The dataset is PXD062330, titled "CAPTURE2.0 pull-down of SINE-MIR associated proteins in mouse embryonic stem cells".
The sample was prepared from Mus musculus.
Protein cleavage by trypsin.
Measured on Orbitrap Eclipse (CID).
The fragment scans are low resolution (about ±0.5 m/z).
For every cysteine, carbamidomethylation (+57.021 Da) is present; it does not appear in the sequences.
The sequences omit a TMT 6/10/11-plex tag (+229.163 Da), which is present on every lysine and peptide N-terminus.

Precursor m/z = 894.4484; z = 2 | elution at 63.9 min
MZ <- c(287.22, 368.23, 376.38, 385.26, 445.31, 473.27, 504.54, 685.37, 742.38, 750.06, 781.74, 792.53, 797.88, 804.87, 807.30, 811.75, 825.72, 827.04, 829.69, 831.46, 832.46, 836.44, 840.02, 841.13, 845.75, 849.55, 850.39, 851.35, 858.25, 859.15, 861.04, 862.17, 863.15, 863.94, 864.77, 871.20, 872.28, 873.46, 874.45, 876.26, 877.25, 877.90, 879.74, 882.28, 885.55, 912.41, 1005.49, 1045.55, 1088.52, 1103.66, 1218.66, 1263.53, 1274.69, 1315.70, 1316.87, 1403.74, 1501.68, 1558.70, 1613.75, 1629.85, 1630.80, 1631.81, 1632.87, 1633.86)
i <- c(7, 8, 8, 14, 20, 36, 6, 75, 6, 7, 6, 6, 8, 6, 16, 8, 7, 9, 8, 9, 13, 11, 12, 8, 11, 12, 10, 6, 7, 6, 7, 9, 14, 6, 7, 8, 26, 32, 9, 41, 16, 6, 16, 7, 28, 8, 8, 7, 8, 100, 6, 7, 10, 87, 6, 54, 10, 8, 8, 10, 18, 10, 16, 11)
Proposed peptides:
- GWPDSTNTWEPLR: 99%
Modifications: only the fixed ones
Formula: C78[13C]4H119N20[15N]O24
Calculated mass: 1786.8841 Da
Precursor error: -1.1 ppm
Protein match: Histone-lysine N-methyltransferase SUV39H2 (Suv39h2, Q9EQQ0)
Protein positions: 141-153
Observed mass: 1786.882 Da
Order not fixed by the main ion series: S5-T6, N7-T8, P11-L12
Annotated peaks: 287.22 (b1), 368.23 (y3-NH3), 385.26 (y3), 445.31 (a2), 473.27 (b2), 685.37 (b4), 742.38 (y12-H2O++), 873.46 (b6), 874.45 (b6 iso1), 885.55 (p-H2O++), 1088.52 (b8), 1103.66 (y9), 1218.66 (y10), 1274.69 (b9), 1315.70 (y11), 1316.87 (y11 iso1), 1403.74 (b10), 1501.68 (y12), 1613.75 (b12)